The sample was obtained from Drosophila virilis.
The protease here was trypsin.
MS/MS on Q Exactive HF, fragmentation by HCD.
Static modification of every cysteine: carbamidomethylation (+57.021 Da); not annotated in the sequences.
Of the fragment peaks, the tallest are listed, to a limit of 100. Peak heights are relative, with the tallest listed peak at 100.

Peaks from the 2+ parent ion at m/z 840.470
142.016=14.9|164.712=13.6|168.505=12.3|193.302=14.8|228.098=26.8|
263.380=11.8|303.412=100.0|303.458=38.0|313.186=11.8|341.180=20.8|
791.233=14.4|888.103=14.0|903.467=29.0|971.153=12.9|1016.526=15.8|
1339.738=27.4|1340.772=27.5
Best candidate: (ac)-ANLPLLLSLADDLNR 0.90
Share of listed intensity explained: 32% | Backbone bonds with an ion: 4 of 14 | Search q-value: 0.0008 | Protein: SHSP domain-containing protein (Dvir\GJ13834, B4LGS8) | Position in protein: 2-16 | Measured neutral mass: 1678.925 Da | Order not fixed by the main ion series: A1-N2, P4-L6, S8-R15
Ions assigned:
y8 903.467
y9 1016.526
y12 1339.738
b2 228.098
b3 341.180
a3 313.186